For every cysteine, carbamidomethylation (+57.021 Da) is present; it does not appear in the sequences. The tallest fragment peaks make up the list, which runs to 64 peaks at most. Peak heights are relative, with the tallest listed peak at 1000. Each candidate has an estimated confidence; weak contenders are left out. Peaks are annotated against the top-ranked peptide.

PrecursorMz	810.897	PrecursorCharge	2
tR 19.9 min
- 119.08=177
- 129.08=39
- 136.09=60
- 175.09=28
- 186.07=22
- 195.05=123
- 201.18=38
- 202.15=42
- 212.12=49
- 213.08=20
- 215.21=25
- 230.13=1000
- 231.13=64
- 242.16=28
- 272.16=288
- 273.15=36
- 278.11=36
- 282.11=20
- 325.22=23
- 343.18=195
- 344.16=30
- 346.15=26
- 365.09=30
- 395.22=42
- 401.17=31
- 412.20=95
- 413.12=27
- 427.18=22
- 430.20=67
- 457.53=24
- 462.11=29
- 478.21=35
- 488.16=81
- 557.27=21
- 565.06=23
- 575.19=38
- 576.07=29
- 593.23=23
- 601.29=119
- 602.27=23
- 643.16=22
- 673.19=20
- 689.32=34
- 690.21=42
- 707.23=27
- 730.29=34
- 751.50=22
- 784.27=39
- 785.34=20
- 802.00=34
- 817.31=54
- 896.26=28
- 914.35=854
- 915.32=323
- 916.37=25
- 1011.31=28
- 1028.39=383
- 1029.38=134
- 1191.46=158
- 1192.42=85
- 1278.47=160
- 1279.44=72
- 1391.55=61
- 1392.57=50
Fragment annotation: 175.09 = y(1) +R; 272.16 = y(2) +P; 401.17 = y(3) +E; 488.16 = y(4) +S; 601.29 = y(5) +L; 730.29 = y(6) +E; 817.31 = y(7) +S; 914.35 = y(8) +P; 1028.39 = y(9) +N; 1191.46 = y(10) +Y; 1278.47 = y(11) +S; 1391.55 = y(12) +I; 230.13 = b(2) +TQ; 343.18 = b(3) +I; 430.20 = b(4) +S; 593.23 = b(5) +Y; 707.23 = b(6) +N; 1011.31 = y(9)-17; 212.12 = b(2)-18; 325.22 = b(3)-18; 412.20 = b(4)-18; 575.19 = b(5)-18; 689.32 = b(6)-18; 690.21 = b(6)-17; 202.15 = a(2); 802.00 = precursor-18^2+; 136.09 = immonium Y; 602.27 = y(5) iso1; 915.32 = y(8) iso1; 1029.38 = y(9) iso1; 1192.42 = y(10) iso1; 1279.44 = y(11) iso1; 1392.57 = y(12) iso1
Putative peptide: TQISYNPSELSEPR
Confidence: confident
Alternative assignments: none found
Chemical formula: C69H109N19O26; Calculated mass: 1619.7791 Da; Explained intensity: 80%; Residues whose order the peaks leave open: T1-Q2

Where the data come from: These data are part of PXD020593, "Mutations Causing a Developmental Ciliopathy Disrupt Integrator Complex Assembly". Organisms in this study: Drosophila melanogaster and Homo sapiens. Proteolysis: trypsin. Measurements were performed with Orbitrap Fusion as the instrument. Fragment tolerance: 0.5 m/z.